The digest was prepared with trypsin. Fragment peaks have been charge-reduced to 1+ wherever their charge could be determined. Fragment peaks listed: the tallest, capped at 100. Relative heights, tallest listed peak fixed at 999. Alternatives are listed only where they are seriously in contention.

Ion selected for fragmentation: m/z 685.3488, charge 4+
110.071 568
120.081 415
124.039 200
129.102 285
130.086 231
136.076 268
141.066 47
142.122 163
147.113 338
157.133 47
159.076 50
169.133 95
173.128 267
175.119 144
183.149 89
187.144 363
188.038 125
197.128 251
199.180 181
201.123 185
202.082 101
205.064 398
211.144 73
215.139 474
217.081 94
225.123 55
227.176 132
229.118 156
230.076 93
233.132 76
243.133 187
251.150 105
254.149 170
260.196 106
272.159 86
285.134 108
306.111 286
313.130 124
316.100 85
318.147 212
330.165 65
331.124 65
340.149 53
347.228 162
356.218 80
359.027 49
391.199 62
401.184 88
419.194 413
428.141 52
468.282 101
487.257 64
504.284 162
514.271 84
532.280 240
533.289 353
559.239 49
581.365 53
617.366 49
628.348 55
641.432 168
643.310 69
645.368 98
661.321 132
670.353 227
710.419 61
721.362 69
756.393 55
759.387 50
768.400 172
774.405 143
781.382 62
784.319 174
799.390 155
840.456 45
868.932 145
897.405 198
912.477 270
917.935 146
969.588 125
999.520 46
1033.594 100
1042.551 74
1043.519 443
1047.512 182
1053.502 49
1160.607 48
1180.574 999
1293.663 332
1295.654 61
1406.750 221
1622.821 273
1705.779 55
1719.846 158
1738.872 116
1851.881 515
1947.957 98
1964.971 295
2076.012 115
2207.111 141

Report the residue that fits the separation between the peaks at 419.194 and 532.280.
The gap equals 113.086 and corresponds to leucine or isoleucine (L/I), which has a residue mass of 113.084.

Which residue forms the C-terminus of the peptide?
K, lysine.

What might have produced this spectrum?
ITGM[Oxidation]LLEIDNSELLHMLEHGESLK
Confidence in the match: almost certain

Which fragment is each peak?
110.07 imm(H)
129.10 y1-H2O
130.09 y1-NH3
141.07 internal TG-H2O
147.11 y1
159.08 internal TG
173.13 internal SL-CO
187.14 a2
197.13 b2-H2O
199.18 internal LL-CO
201.12 internal SL
202.08 internal NS
205.06 internal GM[Oxidation]
215.14 b2
217.08 internal SE
225.12 internal LE-H2O
227.18 internal LL
229.12 internal ID
230.08 internal DN
243.13 internal LE
251.15 internal LH
254.15 b3-H2O
260.20 y2
272.16 b3
306.11 internal TGM[Oxidation]
318.15 internal GM[Oxidation]L
330.17 internal SEL
331.12 internal NSE
347.23 y3
356.22 internal LLE
391.20 y7-H2O(2+)
401.18 b4-H2O
419.19 b4
468.28 b5-CH4SO
504.28 a5
514.27 b5-H2O
532.28 b5
533.29 y5
581.37 b6-CH4SO
617.37 a6
645.37 b6
670.35 y6
756.39 b7-H2O
759.39 y13-H2O(2+)
768.40 y13(2+)
774.41 b7
781.38 y7-H2O
799.39 y7
868.93 y15(2+)
912.48 y8
917.94 y16-NH3(2+)
1043.52 y9
1047.51 y18(2+)
1160.61 y20(2+)
1180.57 y10
1293.66 y11
1406.75 y12
1622.82 y14
1719.85 y15-NH3
1851.88 y16
1947.96 y17-NH3
1964.97 y17
2076.01 y18-H2O
2207.11 y19

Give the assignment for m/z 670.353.
The ion y6 accounts for m/z 670.353: the last 6 residues (HGESLK), charge 1+.